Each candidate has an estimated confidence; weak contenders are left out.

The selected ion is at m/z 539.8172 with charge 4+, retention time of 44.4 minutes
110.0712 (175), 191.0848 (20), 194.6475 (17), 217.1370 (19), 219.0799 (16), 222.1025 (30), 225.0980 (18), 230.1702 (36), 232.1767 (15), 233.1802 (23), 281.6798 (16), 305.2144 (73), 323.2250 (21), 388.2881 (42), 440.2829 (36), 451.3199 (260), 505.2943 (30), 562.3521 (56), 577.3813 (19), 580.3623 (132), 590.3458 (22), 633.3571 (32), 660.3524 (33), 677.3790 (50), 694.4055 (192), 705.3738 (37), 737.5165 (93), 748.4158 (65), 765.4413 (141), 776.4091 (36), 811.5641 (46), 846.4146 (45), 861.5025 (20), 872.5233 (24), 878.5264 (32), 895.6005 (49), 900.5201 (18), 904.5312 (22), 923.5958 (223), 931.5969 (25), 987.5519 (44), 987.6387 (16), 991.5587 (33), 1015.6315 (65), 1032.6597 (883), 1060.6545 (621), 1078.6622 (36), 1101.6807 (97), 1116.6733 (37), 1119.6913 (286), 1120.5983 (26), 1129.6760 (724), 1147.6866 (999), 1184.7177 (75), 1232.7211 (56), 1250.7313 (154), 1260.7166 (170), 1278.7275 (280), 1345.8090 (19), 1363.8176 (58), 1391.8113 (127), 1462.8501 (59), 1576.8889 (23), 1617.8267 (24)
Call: (tmtpro)-K(tmtpro)WHSMLANEK(tmtpro), 0.99
Modified residues: a TMTpro tag on the N-terminus, a TMTpro tag on K1 and a TMTpro tag on K10 | Calculated monoisotopic mass: 2155.2394 Da | Precursor mass error: +0.2 ppm | Matched intensity: 84% | Cleavages seen: 9 of 9 | From protein: SPRY domain-containing protein 4 (Spryd4, Q4FZT8) | Location: 130-139 | Organism: Rattus norvegicus | Observed mass: 2155.240 Da
Annotation:
* 451.3199 = y1
* 580.3623 = y2
* 694.4055 = y3
* 765.4413 = y4
* 878.5264 = y5
* 737.5165 = b1
* 923.5958 = b2
* 1060.6545 = b3
* 1147.6866 = b4
* 1278.7275 = b5
* 1391.8113 = b6
* 1462.8501 = b7
* 1576.8889 = b8
* 562.3521 = y2-H2O
* 281.6798 = y2-H2O++
* 677.3790 = y3-NH3
* 748.4158 = y4-NH3
* 861.5025 = y5-NH3
* 991.5587 = y6-H2O
* 1129.6760 = b4-H2O
* 1260.7166 = b5-H2O
* 895.6005 = a2
* 1032.6597 = a3
* 1119.6913 = a4
* 1250.7313 = a5
* 1363.8176 = a6
* 191.0848 = internal SM-CO
* 219.0799 = internal SM
* 225.0980 = internal HS
* 110.0712 = imm(H)
* 305.2144 = intact tag

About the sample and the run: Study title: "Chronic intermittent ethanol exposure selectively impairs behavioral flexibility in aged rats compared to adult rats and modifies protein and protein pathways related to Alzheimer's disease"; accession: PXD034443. Origin (species): Rattus norvegicus. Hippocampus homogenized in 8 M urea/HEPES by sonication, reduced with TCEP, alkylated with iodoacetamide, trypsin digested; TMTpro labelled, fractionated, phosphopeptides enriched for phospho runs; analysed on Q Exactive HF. Sample details: material: hippocampus; time: aged (70 weeks old at start); tmt mix: ethanol gavage and water gavage rats; fraction: 20. Digestion enzyme: trypsin. The instrument used was Q Exactive HF.